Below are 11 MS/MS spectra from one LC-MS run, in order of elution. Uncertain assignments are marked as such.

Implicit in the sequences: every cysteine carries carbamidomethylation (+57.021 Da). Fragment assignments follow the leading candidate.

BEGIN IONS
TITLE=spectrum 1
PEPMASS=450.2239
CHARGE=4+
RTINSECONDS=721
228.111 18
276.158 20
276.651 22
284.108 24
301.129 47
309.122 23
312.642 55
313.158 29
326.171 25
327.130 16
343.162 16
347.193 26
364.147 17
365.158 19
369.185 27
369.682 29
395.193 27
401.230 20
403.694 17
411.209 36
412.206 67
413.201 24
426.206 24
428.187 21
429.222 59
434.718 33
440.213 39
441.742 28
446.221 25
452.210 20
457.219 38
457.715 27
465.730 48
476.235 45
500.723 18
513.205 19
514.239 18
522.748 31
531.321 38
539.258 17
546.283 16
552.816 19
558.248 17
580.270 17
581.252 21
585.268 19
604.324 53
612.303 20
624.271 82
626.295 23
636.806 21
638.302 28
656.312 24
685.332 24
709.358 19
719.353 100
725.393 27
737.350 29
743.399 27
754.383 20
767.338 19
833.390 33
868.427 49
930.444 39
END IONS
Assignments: {"y2 +EK": 276.16, "y3 +A": 347.19, "y4 +E": 476.24, "y5 +K": 604.32, "y6 +D": 719.35, "y7 +N": 833.39, "y8 +P": 930.44, "y8++": 465.73, "y9++ +N": 522.75, "y11++ +DL": 636.81, "y12++ +P": 685.33, "y12+++": 457.22, "b3 +KYH": 429.22, "b6 +PDL": 754.38, "b7 +N": 868.43, "b7++": 434.72, "y9-NH3++": 514.24, "b3-H2O": 411.21, "b3-NH3": 412.21, "b5-NH3": 624.27, "b5-NH3++": 312.64, "b6-NH3": 737.35, "b6-NH3++": 369.19, "b7-NH3++": 426.21, "a3": 401.23, "int YH": 301.13, "int PDL": 326.17, "int PND": 327.13, "int DLN": 343.16, "int PDLN": 440.21, "int YHPD": 513.21}
Peptide: KYHPDLNPNDKEAEK
Estimated probability: 99%
Precursor mass error: -1.6 ppm | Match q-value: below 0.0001 | Stretches of unproven order: K1-H3, D5-L6, E14-K15

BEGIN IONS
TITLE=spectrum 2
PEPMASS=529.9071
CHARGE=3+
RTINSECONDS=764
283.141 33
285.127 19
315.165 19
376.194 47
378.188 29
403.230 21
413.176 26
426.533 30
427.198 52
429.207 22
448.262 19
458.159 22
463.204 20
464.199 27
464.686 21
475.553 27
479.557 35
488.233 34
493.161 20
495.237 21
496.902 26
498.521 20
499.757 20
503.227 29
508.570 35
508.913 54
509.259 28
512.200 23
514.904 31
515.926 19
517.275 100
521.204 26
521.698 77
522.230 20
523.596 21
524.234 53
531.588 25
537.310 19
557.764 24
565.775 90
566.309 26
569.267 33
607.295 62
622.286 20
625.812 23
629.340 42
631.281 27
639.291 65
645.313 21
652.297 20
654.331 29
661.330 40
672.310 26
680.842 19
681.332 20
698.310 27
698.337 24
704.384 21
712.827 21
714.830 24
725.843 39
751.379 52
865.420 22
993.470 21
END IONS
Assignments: {"y3 +LDR": 403.23, "y4 +N": 517.28, "y5 +H": 654.33, "y6 +P": 751.38, "y6++": 376.19, "y7 +N": 865.42, "y8 +Q": 993.47, "y9++ +H": 565.78, "y10++ +M[Oxidation]": 639.29, "y10+++": 426.53, "y11++ +F": 712.83, "y11+++": 475.55, "y8-H2O++": 488.23, "y10-CH4SO++": 607.30, "a2": 283.14, "prec-NH3+++": 524.23, "int NPHN": 463.20}
Peptide: YFM[Oxidation]HQNPHNLDR
Estimated probability: 99%
Precursor mass error: -3.4 ppm | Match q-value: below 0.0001 | Stretches of unproven order: L10-R12

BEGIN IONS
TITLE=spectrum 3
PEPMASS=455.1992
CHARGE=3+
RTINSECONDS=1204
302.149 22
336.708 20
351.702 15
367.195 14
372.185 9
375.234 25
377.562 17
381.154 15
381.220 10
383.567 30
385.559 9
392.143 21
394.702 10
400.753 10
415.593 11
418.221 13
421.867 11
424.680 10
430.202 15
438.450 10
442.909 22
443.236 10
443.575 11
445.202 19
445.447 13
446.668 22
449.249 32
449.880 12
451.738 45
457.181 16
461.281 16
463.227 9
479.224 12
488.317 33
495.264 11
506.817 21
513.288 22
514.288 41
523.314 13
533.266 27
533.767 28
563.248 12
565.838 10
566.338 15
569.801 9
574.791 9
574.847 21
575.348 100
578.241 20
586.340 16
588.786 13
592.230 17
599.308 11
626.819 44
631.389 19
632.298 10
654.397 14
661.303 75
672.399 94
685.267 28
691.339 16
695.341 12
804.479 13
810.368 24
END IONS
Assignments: {"y3 +HPK": 381.22, "y4 +N": 495.26, "y6 +AE": 695.34, "y7 +D": 810.37, "y8++ +F": 479.22}
Peptide: SGDFFDAENHPK
Estimated probability: 90%
Precursor mass error: -6.1 ppm | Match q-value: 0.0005 | Stretches of unproven order: S1-F4, A7-E8, H10-K12

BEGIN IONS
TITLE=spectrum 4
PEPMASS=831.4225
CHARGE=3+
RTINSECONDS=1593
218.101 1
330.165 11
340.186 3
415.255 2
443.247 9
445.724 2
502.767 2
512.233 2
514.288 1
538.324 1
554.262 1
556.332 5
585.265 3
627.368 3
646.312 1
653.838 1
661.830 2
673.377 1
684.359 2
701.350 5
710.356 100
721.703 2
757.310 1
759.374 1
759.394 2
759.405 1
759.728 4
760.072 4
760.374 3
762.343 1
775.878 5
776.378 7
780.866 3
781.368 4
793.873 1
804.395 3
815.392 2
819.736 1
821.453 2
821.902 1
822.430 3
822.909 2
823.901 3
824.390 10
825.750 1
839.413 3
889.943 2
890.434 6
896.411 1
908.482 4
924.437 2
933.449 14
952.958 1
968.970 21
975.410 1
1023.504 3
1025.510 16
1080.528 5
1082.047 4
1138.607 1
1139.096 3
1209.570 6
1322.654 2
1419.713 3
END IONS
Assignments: {"y6": 762.34, "y7 +K": 890.43, "y7++": 445.72, "y13++": 760.37, "y15++ +AS": 839.41, "y16++ +T": 889.94, "y17++ +S": 933.45, "y18++ +A": 968.97, "y19++ +L": 1025.51, "y20++ +L": 1082.05, "y20+++": 721.70, "y21++ +L": 1138.61, "y21+++": 759.39, "b3 +SEL": 330.17, "b4 +L": 443.25, "b5 +L": 556.33, "b6 +A": 627.37, "y17-H2O++": 924.44, "b5-H2O": 538.32, "a4": 415.26, "prec-NH3+++": 825.75, "y21+++ 13C": 759.73}
Peptide: SELLLASTASGSKEDLKEDEEIK
Estimated probability: 90%
Precursor mass error: -3.4 ppm | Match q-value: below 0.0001 | Stretches of unproven order: S1-E2, A9-S10, G11-L16, E18-K23

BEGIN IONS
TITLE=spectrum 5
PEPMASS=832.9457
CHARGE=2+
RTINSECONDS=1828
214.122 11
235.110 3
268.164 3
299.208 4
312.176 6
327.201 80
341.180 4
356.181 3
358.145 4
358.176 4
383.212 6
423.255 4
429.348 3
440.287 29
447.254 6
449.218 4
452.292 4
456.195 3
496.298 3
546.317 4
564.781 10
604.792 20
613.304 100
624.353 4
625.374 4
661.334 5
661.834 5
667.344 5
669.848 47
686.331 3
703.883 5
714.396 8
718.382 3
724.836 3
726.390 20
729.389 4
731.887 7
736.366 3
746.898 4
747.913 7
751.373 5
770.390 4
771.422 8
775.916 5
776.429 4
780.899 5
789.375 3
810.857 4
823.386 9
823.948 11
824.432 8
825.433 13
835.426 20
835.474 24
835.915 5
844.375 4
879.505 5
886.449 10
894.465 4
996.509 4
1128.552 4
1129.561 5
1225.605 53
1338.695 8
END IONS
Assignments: {"y2 +HR": 312.18, "y3 +A": 383.21, "y4 +I": 496.30, "y5 +Q": 624.35, "y6 +F": 771.42, "y7 +D": 886.45, "y9 +NQ": 1128.55, "y9++": 564.78, "y10 +P": 1225.61, "y10++": 613.30, "y11 +L": 1338.70, "y11++": 669.85, "y12++ +I": 726.39, "y13++ +V": 775.92, "b2 +NV": 214.12, "b3 +I": 327.20, "b4 +L": 440.29, "b8": 894.47, "y8-H2O": 996.51, "y10-NH3++": 604.79, "y11-NH3++": 661.33, "b4-NH3": 423.26, "a3": 299.21, "prec-H2O++": 823.95, "prec-NH3++": 824.43, "y11-NH3++ 13C": 661.83, "y9 13C": 1129.56}
Peptide: NVILPNQDFQIAHR
Estimated probability: 99%
Precursor mass error: -1.6 ppm | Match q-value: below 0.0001 | Stretches of unproven order: N6-Q7, H13-R14

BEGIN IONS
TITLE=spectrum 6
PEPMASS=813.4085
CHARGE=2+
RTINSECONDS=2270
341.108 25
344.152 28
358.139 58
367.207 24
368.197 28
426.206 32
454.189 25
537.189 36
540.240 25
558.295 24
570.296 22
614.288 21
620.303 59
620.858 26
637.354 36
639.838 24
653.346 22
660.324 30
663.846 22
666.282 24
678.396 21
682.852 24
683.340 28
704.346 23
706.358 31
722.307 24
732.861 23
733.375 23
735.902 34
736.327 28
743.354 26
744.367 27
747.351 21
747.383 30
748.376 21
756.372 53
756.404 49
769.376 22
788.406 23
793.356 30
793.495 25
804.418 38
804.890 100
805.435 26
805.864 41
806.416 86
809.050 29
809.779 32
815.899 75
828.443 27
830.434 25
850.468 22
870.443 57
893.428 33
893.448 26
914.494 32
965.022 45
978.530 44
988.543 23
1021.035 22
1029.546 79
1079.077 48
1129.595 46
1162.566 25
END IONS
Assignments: {"y5": 620.30, "y6 +L": 733.38, "y7 +H": 870.44, "b3 +NNE": 358.14, "b5 +LV": 570.30, "b6 +W": 756.37, "b7 +H": 893.43, "y12-H2O++": 747.38, "b3-NH3": 341.11, "b4-NH3": 454.19, "prec-H2O++": 804.42, "prec-NH3++": 804.89}
Peptide: NNELVWHLPNDFK
Estimated probability: 90%
Precursor mass error: +1.6 ppm | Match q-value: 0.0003 | Stretches of unproven order: N1-E3, L4-V5, P9-K13

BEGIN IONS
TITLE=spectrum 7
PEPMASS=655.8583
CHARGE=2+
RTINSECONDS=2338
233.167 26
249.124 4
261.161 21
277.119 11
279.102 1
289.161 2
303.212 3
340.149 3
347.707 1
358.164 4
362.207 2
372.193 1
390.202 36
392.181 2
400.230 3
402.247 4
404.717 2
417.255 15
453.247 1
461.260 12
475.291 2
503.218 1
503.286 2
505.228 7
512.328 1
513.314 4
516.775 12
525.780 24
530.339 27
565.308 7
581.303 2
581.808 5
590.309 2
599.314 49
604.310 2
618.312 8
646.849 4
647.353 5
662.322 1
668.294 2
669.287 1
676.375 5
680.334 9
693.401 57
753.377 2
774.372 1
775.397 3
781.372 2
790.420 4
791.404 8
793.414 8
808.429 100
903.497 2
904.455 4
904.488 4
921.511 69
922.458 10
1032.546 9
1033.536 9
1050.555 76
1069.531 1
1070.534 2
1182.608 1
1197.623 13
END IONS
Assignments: {"y6": 793.41, "y7 +K": 921.51, "y7++": 461.26, "b2 +FL": 261.16, "b3 +E": 390.20, "b8": 1050.56, "b8++": 525.78, "y6-H2O": 775.40, "y7-H2O": 903.50, "b3-H2O": 372.19, "b7-H2O": 904.49, "b7-NH3++": 453.25, "b8-H2O": 1032.55, "b8-NH3": 1033.54, "b8-H2O++": 516.78, "a2": 233.17, "a3": 362.21, "prec-H2O++": 646.85, "prec-NH3++": 647.35, "int FE-CO": 249.12, "int FE": 277.12}
Peptide: FLEKKFEQNK
Estimated probability: 65%
Alternative assignments: LFEKKFEQNK 25%
The peaks leave doubt about the order of one residue pair.

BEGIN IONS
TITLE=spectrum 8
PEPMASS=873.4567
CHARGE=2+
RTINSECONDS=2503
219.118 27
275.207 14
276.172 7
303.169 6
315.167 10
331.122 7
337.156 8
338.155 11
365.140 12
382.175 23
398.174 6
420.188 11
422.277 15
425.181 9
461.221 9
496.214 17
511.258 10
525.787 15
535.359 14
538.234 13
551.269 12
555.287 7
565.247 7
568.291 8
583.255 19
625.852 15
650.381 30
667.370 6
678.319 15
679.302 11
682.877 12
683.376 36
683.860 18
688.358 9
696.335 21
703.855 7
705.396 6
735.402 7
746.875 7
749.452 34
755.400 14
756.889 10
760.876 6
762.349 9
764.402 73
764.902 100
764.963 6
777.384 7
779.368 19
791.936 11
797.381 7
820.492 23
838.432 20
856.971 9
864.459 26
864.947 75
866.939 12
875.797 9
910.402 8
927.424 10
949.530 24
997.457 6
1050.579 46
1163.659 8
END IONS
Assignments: {"y2 +KK": 275.21, "y3 +F": 422.28, "y4 +L": 535.36, "y5 +D": 650.38, "y6 +V": 749.45, "y7 +A": 820.49, "y8 +E": 949.53, "y9 +T": 1050.58, "y9++": 525.79, "y10 +L": 1163.66, "y11++ +S": 625.85, "y12++ +N": 682.88, "y13++ +Y": 764.40, "b3 +AFY": 382.18, "b4 +N": 496.21, "b5 +S": 583.26, "b6 +L": 696.34, "b7 +T": 797.38, "b9 +EA": 997.46, "y13-H2O++": 755.40, "b5-H2O": 565.25, "b6-H2O": 678.32, "b6-NH3": 679.30, "b7-H2O": 779.37, "prec-H2O++": 864.46, "prec-NH3++": 864.95, "int FK": 276.17, "int NSL": 315.17, "int FYN": 425.18, "y13++ 13C": 764.90}
Peptide: AFYNSLTEAVDLFKK
Estimated probability: 99%
Precursor mass error: -2.7 ppm | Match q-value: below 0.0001 | Stretches of unproven order: A1-F2

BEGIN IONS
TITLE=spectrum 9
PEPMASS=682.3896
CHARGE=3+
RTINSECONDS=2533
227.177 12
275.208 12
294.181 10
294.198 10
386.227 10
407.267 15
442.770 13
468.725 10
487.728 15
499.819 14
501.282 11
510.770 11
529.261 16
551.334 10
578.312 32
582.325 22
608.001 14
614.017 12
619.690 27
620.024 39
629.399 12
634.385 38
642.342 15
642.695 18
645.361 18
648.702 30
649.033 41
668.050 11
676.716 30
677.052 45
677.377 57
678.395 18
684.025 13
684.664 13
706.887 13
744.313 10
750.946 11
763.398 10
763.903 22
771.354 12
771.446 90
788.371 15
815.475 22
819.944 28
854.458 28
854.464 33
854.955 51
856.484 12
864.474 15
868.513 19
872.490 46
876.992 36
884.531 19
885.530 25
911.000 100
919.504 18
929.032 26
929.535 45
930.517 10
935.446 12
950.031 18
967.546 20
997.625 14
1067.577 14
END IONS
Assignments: {"y2 +FK": 294.18, "y3 +I": 407.27, "y5 +NL": 634.39, "y6 +H": 771.45, "y6++": 386.23, "y7 +L": 884.53, "y7++": 442.77, "y8 +L": 997.63, "y10++ +FL": 629.40, "y12++ +KD": 750.95, "y13++ +E": 815.48, "y14++ +N": 872.49, "y15++ +L": 929.03, "y15+++": 619.69, "y16+++ +S": 648.70, "b7": 788.37, "b8 +F": 935.45, "b13++": 763.40, "b14++ +L": 819.94, "b16++ +IF": 950.03, "y11-NH3++": 678.40, "b7-NH3": 771.35, "prec-NH3+++": 676.72, "y15+++ 13C": 620.02, "y16+++ 13C": 649.03, "prec-NH3+++ 13C": 677.05, "y15++ 13C": 929.54}
Peptide: TSLNEKDFLLLHNLIFK
Estimated probability: 90%
Precursor mass error: +5.5 ppm | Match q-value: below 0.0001 | Stretches of unproven order: K6-D7
Likely also present: ILLDDGKLIFEIVSTDKK (3+), giving b2 227.18, y2 275.21, y5 578.31, y6 677.38, b8 868.51, y8 919.50

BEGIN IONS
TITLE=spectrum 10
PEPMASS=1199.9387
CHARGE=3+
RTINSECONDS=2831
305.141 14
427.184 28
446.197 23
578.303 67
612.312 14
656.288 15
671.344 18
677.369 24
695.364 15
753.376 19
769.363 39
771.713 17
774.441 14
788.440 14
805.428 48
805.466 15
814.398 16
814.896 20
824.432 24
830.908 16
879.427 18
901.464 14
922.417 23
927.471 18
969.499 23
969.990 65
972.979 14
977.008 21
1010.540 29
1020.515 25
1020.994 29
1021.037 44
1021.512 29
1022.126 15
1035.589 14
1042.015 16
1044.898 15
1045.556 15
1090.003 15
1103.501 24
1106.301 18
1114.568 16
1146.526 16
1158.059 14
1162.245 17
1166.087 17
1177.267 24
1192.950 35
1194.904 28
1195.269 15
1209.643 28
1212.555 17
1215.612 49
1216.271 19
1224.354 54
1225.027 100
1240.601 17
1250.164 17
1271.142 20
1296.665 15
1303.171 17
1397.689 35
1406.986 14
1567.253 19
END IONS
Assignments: {"y5": 578.30, "y6 +V": 677.37, "y8 +GA": 805.43, "y16++": 814.40, "y19++ +PTL": 969.99, "y20++ +T": 1020.52, "y24++": 1215.61, "b6": 656.29, "b7 +L": 769.36, "y12-NH3": 1240.60, "b4-H2O": 427.18, "y16++ 13C": 814.90}
Peptide: DESLPNLSAQLTAAFTPTLGAQNAAFYGAVFGQAR
Estimated probability: 90%
Precursor mass error: +1.2 ppm | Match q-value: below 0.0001 | Stretches of unproven order: D1-N6, S8-L11, T12-F15, P17-L19, G20-Y27, G28-A29, F31-R35

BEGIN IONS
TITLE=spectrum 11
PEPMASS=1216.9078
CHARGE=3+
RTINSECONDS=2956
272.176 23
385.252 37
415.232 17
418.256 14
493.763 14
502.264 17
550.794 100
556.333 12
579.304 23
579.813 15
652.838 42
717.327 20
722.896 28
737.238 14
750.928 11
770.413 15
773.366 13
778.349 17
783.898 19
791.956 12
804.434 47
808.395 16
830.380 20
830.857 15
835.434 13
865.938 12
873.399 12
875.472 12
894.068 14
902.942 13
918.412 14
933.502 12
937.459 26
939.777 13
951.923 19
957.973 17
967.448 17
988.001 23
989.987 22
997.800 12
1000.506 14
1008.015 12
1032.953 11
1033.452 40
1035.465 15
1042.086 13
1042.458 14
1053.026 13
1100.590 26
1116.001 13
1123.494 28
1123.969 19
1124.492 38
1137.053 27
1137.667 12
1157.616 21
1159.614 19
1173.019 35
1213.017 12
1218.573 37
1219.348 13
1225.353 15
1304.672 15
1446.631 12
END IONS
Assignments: {"y3 +LPR": 385.25, "y8": 804.43, "y9 +A": 875.47, "y10++ +Q": 502.26, "y11 +P": 1100.59, "y11++": 550.79, "y12 +G": 1157.62, "y12++": 579.30, "y13 +F": 1304.67, "y13++": 652.84, "y15++ +YV": 783.90, "y18++ +GSY": 937.46, "b8": 967.45, "b12": 1446.63}
Peptide: ITAEYNFQYANMTEVGSYYVFGPQAGGYAALPR
Estimated probability: 90%
Precursor mass error: -0.4 ppm | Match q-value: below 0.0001 | Stretches of unproven order: I1-Q8, Y9-M12, T13-V15, G16-Y18, Y19-V20, G26-A30, L31-R33

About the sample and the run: Material from Flavobacterium sp. F52 was analysed. Conditions of this sample: strain: DSM2064 (UW101); material: whole cells; medium: minimal A medium with xyloglucan. Proteins were cut into peptides with trypsin. MS instrument: Orbitrap Fusion.